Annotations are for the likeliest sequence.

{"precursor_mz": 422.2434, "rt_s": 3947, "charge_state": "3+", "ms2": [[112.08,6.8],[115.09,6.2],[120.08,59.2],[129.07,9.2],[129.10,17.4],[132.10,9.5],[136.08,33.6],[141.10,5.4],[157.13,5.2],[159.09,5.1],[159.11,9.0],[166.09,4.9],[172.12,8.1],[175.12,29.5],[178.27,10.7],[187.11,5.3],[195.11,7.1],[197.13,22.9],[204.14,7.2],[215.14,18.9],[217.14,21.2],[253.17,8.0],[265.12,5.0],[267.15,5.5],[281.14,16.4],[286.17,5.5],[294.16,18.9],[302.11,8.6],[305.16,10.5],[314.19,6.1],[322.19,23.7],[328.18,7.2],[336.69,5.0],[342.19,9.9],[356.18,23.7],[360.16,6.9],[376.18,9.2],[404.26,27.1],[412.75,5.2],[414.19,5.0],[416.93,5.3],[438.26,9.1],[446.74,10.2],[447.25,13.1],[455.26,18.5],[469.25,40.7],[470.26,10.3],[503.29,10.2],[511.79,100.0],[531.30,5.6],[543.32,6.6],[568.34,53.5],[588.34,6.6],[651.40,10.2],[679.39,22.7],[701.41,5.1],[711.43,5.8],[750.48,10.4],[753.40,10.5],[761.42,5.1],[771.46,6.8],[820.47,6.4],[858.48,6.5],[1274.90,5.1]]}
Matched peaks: 175.12: y1 | 322.19: y2 | 469.25: y3 | 753.40: y6 | 455.26: y7(2+) | 511.79: y8(2+) | 568.34: y9(2+) | 305.16: y2-17 | 446.74: y7-17(2+) | 503.29: y8-17(2+) | 679.39: b6-18 | 215.14: a2 | 120.08: F immonium
Peptide call: EIIRGQVFFR [99%]
Modifications: none; Calculated mass: 1263.7088 Da; Share of listed intensity explained: 46%; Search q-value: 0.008; From protein: Serine/threonine-protein kinase pim-1 (PIM1, P11309); Residues: 247-256; Protein's organism: Homo sapiens; Observed mass: 1263.708 Da

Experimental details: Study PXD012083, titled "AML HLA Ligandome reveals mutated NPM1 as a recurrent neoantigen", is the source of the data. The biological source of the sample is Homo sapiens. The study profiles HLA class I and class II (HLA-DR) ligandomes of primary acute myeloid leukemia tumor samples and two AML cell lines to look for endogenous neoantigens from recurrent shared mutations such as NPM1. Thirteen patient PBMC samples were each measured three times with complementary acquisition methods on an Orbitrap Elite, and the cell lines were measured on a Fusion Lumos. Sample details: clinical group: acute myeloid leukemia; extract: HLA-bound peptides (immunoprecipitation). Note that the peptides were measured with no protease digestion. Dissociation method: HCD.